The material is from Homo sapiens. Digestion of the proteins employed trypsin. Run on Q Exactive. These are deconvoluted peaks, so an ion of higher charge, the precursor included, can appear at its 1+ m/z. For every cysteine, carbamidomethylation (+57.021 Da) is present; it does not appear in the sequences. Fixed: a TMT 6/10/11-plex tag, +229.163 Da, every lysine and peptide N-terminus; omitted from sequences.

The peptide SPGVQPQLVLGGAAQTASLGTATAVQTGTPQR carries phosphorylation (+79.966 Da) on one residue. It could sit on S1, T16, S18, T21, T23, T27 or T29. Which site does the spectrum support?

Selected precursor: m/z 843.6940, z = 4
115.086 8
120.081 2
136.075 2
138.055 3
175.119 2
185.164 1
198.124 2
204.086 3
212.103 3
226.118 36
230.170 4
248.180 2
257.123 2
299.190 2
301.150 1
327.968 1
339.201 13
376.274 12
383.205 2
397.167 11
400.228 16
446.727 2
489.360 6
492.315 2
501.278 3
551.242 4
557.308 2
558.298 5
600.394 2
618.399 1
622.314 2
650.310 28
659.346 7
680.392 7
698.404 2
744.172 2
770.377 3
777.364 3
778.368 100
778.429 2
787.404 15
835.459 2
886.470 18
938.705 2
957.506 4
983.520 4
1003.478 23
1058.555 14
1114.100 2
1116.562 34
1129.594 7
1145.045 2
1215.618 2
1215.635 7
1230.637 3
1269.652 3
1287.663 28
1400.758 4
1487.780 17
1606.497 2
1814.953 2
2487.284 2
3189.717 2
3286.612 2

The modification is located at S1, i.e. S(ph)PGVQPQLVLGGAAQTASLGTATAVQTGTPQR. The modification must be on S1, not on T16, to fit b4 at 650.310, b5 at 778.368 and b8 at 1116.562. The fragment evidence, b4 at 650.310, b5 at 778.368 and b8 at 1116.562, agrees with S1 but not with S18. The ion evidence from b4 at 650.310, b5 at 778.368 and b8 at 1116.562 matches a modified S1 and not a modification on T21.

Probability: 0.99
Fragment ions: b5 (778.368); internal QP (226.118); b8 (1116.562); b4 (650.310); y13 (1287.663); b7 (1003.478); y8 (886.470); y15 (1487.780); y3 (400.228); y7 (787.404); y10 (1058.555); internal PQL (339.201); b1 (397.167); b5-H3PO4 (680.392); y11 (1129.594); y6 (659.346); b9 (1215.635); y5 (558.298); y14 (1400.758); b3 (551.242); intact tag (230.170); y9 (957.506); y12 (1230.637); y4 (501.278); y13-H2O (1269.652); y7-NH3 (770.377); y3-NH3 (383.205); internal QP-CO (198.124); internal GGAA (257.123); a4 (622.314); y1 (175.119); internal AQT (301.150)